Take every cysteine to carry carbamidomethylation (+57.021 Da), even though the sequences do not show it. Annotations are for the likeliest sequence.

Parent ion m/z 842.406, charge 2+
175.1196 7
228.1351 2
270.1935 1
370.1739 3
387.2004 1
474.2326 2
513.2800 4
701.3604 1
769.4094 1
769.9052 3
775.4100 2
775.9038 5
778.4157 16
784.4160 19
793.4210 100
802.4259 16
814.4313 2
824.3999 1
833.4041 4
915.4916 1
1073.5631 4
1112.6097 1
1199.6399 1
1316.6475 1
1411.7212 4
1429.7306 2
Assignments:
- 793.42: precursor-H3PO4++
- 175.12: y1
- 1073.56: y10
- 833.40: precursor-H2O++
- 513.28: b5-H3PO4
- 1411.72: b14-H3PO4
- 370.17: y3-NH3
- 474.23: y4
- 228.14: int LN
- 1429.73: y14-H3PO4
- 270.19: b2
- 701.36: y6
- 1316.65: y13-H3PO4
- 387.20: y3
- 1199.64: b12-H3PO4
- 1112.61: b11-H3PO4
- 915.49: y8
Candidates:
1. RLSSS(ph)SATLLNSPDR | 0.45
2. RLS(ph)SSSATLLNSPDR | 0.30
3. RLSS(ph)SSATLLNSPDR | 0.20
Measured neutral mass: 1682.797 Da

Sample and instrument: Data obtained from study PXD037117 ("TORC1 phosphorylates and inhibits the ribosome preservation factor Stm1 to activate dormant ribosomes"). Species in the dataset: Saccharomyces cerevisiae and Homo sapiens. Conditions of this sample: extract: phosphopeptides (Fe(III)-IMAC enrichment). Data were collected on Orbitrap Fusion Lumos.